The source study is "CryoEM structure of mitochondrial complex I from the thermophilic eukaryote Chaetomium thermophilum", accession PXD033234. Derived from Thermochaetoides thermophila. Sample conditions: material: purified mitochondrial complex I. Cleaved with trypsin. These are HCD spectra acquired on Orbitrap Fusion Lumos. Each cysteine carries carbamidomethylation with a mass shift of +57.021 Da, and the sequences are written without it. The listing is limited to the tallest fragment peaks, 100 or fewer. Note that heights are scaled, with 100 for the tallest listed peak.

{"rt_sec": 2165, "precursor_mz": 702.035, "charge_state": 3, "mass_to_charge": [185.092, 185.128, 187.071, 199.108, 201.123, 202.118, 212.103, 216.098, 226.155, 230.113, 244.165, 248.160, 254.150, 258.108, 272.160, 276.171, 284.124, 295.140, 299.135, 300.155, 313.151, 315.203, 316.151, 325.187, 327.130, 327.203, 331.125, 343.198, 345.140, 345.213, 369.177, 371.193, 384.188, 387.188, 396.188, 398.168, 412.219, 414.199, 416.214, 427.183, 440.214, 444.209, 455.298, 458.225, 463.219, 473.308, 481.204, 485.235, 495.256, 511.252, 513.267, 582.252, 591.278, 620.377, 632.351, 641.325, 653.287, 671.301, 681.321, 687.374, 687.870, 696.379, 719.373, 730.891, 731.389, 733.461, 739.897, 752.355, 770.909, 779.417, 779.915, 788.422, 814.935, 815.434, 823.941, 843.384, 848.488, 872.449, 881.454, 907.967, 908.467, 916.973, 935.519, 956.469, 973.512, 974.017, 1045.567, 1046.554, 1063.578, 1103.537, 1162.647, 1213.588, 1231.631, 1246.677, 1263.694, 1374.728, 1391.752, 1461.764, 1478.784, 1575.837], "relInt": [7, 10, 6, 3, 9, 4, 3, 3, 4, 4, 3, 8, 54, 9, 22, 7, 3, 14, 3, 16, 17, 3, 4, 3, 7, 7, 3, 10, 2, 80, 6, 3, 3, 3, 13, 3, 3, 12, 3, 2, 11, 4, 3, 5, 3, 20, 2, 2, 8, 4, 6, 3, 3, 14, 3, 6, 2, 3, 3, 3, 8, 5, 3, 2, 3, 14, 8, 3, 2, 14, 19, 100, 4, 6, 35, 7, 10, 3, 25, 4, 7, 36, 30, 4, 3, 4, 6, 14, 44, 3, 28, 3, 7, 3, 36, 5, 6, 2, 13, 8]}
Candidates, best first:
1. ASIADAPSQTVQSDIFKPTK, 0.99
Modified residues: none | Elemental formula: C92H150N24O32 | Explained intensity: 90% | Cleavages seen: 17 of 19 | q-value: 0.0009 | Protein: Isocitrate dehydrogenase [NAD] subunit 1, mitochondrial (CTHT_0055800, G0SC38) | Residues: 31-50 | Precursor neutral mass: 2103.083 Da
Fragment assignments: 185.09 -> int(PS) | 185.13 -> int(IA) | 187.07 -> int(AD) | 199.11 -> int(PT) | 201.12 -> int(SI) | 202.12 -> int(QT-CO) | 212.10 -> int(QT-H2O) | 216.10 -> int(SQ) | 226.16 -> int(KP) | 230.11 -> int(QT) | 244.17 -> a(3) | 248.16 -> y(2) | 254.15 -> b(3)-H2O | 258.11 -> int(ADA) | 272.16 -> b(3) | 276.17 -> int(FK) | 284.12 -> int(DAP) | 295.14 -> int(PSQ-H2O) | 300.16 -> int(IAD) | 313.15 -> int(PSQ) | 315.20 -> a(4) | 316.15 -> int(SDI) | 325.19 -> b(4)-H2O | 327.20 -> y(3)-H2O | 331.13 -> int(QSD) | 343.20 -> b(4) | 345.21 -> y(3) | 371.19 -> int(IADA) | 384.19 -> int(APSQ) | 387.19 -> int(SIAD) | 414.20 -> int(PSQT) | 416.21 -> int(SQTV) | 440.21 -> b(5)-H2O | 444.21 -> int(QSDI) | 455.30 -> y(4)-H2O | 458.23 -> b(5) | 463.22 -> int(SDIF) | 473.31 -> y(4) | 511.25 -> b(6)-H2O | 513.27 -> int(PSQTV) | 620.38 -> y(5) | 632.35 -> y(11)(2+) | 641.33 -> int(PSQTVQ) | 687.37 -> y(12)-H2O(2+) | 687.87 -> y(12)-NH3(2+) | 696.38 -> y(12)(2+) | 730.89 -> y(13)-H2O(2+) | 731.39 -> y(13)-NH3(2+) | 733.46 -> y(6) | 739.90 -> y(13)(2+) | 779.42 -> y(14)-H2O(2+) | 779.92 -> y(14)-NH3(2+) | 788.42 -> y(14)(2+) | 814.94 -> y(15)-H2O(2+) | 815.43 -> y(15)-NH3(2+) | 823.94 -> y(15)(2+) | 848.49 -> y(7) | 872.45 -> y(16)-H2O(2+) | 881.45 -> y(16)(2+) | 907.97 -> y(17)-H2O(2+) | 908.47 -> y(17)-NH3(2+) | 916.97 -> y(17)(2+) | 935.52 -> y(8) | 973.51 -> y(18)(2+) | 974.02 -> y(18)(2+) iso1 | 1045.57 -> y(9)-H2O | 1046.55 -> y(9)-NH3 | 1063.58 -> y(9) | 1162.65 -> y(10) | 1246.68 -> y(11)-NH3 | 1263.69 -> y(11) | 1374.73 -> y(12)-NH3 | 1391.75 -> y(12) | 1461.76 -> y(13)-NH3 | 1478.78 -> y(13) | 1575.84 -> y(14)